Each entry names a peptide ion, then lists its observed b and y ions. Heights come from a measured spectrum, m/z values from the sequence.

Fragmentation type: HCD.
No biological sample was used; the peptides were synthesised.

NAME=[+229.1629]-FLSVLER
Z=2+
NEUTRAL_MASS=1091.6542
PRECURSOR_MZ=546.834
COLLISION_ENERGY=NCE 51
Peak m/z  Int.  label
175.119  1000  y1
304.162  90  y2
377.239  690  b1
417.246  70  y3
490.323  610  b2
516.314  50  y4
577.355  890  b3
603.346  70  y5
676.423  90  b4
716.430  50  y6

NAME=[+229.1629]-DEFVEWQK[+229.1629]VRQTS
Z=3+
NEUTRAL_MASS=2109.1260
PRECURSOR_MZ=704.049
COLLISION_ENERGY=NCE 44
Peak m/z  Int.  label
106.050  40  y1
207.098  20  y2
345.197  740  b1
474.240  1000  b2
491.257  100  y4
590.326  70  y5
621.308  820  b3
631.364  50  y8++
720.377  330  b4
760.911  30  b8++
810.445  30  b9++
818.954  30  y11++
849.419  400  b5
883.475  30  y12++
947.584  20  y6
1035.499  60  b6
1075.642  30  y7
1163.557  40  b7
1261.721  30  y8
1390.764  30  y9

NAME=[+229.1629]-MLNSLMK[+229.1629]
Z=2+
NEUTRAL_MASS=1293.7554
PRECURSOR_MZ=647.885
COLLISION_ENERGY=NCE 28
Peak m/z  Int.  label
361.211  1000  b1
376.276  620  y1
474.295  620  b2
507.316  480  y2
588.338  340  b3
620.400  240  y3
675.370  250  b4
707.432  330  y4
788.454  230  b5
821.475  480  y5
919.494  240  b6
934.559  410  y6

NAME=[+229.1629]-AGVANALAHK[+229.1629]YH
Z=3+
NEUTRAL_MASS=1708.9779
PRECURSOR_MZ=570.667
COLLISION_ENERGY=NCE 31
Peak m/z  Int.  label
156.077  1000  y1
301.207  59  b1
319.140  294  y2
338.703  177  y3++
407.232  647  y4++
442.751  294  y5++
457.297  118  b3
517.801  177  b9++
528.334  118  b4
642.377  471  b5
676.398  353  y3
696.430  412  b10++
713.414  706  b6
813.457  294  y4
826.498  294  b7
884.494  353  y5
897.536  353  b8

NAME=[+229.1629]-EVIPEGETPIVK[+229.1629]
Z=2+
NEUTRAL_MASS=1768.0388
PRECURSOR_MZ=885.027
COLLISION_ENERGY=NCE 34
Peak m/z  Int.  label
359.213  490  b1
376.276  370  y1
458.281  1000  b2
475.344  210  y2
571.365  820  b3
588.428  10  y3
599.848  30  y9++
685.481  360  y4
786.529  90  y5
797.461  50  b5
854.482  20  b6
915.571  10  y6
972.593  70  y7
983.525  40  b7
1084.572  50  b8
1101.635  20  y8
1198.688  290  y9
1294.709  20  b10
1311.772  30  y10
1393.778  10  b11
1410.841  10  y11

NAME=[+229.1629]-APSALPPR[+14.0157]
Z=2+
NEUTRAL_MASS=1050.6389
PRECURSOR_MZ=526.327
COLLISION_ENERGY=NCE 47
Peak m/z  Int.  label
189.135  650  y1
286.187  70  y2
301.207  820  b1
383.240  270  y3
398.260  40  b2
485.292  390  b3
496.324  60  y4
556.329  1000  b4
567.361  40  y5
654.393  70  y6
669.413  320  b5
751.446  210  y7

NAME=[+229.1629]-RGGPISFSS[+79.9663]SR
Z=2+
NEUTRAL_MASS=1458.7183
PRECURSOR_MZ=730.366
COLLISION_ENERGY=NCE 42
Peak m/z  Int.  label
175.119  1000  y1
262.151  510  y2
355.729  90  b5++
386.271  390  b1
399.245  330  b6++
472.779  130  b7++
500.314  80  b3
516.295  90  b8++
710.451  90  b5
797.483  140  b6
944.552  100  b7